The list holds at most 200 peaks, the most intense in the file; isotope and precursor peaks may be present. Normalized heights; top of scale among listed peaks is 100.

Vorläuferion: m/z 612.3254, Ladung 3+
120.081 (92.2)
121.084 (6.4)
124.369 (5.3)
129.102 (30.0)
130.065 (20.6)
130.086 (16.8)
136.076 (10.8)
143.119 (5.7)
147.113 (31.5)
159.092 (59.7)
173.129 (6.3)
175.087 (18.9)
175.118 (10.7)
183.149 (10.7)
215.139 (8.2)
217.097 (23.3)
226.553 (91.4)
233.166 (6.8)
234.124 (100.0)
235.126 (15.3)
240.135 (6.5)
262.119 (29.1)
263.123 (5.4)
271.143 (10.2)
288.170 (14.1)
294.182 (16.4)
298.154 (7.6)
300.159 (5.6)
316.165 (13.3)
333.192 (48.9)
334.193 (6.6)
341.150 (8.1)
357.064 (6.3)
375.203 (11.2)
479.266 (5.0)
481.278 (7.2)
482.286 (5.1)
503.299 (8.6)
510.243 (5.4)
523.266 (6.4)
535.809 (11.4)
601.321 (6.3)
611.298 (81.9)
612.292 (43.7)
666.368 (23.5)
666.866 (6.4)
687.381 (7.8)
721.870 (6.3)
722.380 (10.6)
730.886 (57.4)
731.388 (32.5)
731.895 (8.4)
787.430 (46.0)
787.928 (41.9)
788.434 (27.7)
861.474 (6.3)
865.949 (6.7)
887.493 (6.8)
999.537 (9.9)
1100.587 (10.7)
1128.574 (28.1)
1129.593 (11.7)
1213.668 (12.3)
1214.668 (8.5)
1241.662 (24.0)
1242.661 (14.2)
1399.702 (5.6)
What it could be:
1. NFLENFLRNPSGIWK - 0.99
Mods: none
Molecular formula: C86H127N23O22
Calculated monoisotopic mass: 1833.9526 Da
Precursor error: +1.0 ppm
Share of listed intensity explained: 56%
Cleavages seen: 9 of 14
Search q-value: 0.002
Protein: Arginine--tRNA ligase (argS, H9UA12)
Residues: 90-104
Taxon: Fervidobacterium pennivorans
Neutral mass: 1833.954 Da
Peak annotations:
m/z 120.081: immonium F
m/z 121.084: immonium F M+1
m/z 129.102: y1-H2O
m/z 130.086: y1-NH3
m/z 147.113: y1
m/z 159.092: immonium W
m/z 234.124: a2
m/z 235.126: a2 M+1
m/z 262.119: b2
m/z 263.123: b2 M+1
m/z 316.165: y2-NH3
m/z 333.192: y2
m/z 334.193: y2 M+1
m/z 375.203: b3
m/z 479.266: y8++
m/z 503.299: y4
m/z 535.809: y9++
m/z 666.368: y11++
m/z 666.866: y11++ M+1
m/z 687.381: y6
m/z 722.380: y12-NH3++
m/z 730.886: y12++
m/z 731.388: y12++ M+1
m/z 731.895: y12++ M+2
m/z 787.430: y13++
m/z 787.928: y13++ M+1
m/z 788.434: y13++ M+2

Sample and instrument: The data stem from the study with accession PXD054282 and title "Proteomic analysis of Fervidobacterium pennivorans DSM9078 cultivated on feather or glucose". Sample source (organism): Fervidobacterium pennivorans DSM 9078. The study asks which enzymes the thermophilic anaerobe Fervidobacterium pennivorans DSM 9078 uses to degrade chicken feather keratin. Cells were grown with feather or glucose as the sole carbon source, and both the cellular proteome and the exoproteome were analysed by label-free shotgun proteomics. Sample conditions: strain: DSM 9078; genome: CP003260. Peptides were generated by digestion with trypsin. Mass spectrometer used: Orbitrap Exploris 480.